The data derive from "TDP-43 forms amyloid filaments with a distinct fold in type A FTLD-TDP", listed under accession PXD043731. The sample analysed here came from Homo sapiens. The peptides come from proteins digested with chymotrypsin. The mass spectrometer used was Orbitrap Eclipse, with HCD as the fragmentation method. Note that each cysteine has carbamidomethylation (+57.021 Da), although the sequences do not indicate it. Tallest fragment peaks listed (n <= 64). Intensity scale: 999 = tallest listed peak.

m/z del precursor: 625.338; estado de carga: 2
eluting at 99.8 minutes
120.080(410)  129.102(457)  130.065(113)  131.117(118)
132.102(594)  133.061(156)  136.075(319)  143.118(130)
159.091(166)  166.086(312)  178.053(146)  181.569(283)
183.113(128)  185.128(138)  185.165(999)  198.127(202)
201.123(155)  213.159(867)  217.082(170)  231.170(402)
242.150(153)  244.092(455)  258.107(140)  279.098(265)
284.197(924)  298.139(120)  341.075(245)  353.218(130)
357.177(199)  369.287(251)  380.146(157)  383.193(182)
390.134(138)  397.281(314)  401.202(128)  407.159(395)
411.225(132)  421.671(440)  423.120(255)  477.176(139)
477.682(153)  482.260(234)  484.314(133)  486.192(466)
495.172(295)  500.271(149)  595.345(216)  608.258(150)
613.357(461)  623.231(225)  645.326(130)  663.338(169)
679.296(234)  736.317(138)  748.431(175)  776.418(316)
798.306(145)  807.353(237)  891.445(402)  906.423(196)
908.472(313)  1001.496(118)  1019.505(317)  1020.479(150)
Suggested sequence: LVALSEYDQVL
Conf.: secure, 99%
Alternative assignments: none in contention
Mods: none
Calculated mass: 1248.6602 Da
Intensity explained: 46%
Cleavages seen: 9 of 10
Measured neutral mass: 1248.661 Da
Annotation:
- 132.10: y1+
- 136.08: immonium Y
- 185.17: a2+
- 213.16: b2+
- 231.17: y2+
- 284.20: b3+
- 369.29: a4+
- 380.15: int SEY
- 397.28: b4+
- 401.20: int ALSE
- 407.16: int YDQ
- 484.31: b5+
- 495.17: int SEYD
- 595.35: b6-H2O+
- 613.36: b6+
- 776.42: b7+
- 891.45: b8+
- 1001.50: b9-H2O+
- 1019.51: b9+
- 1020.48: y9-NH3+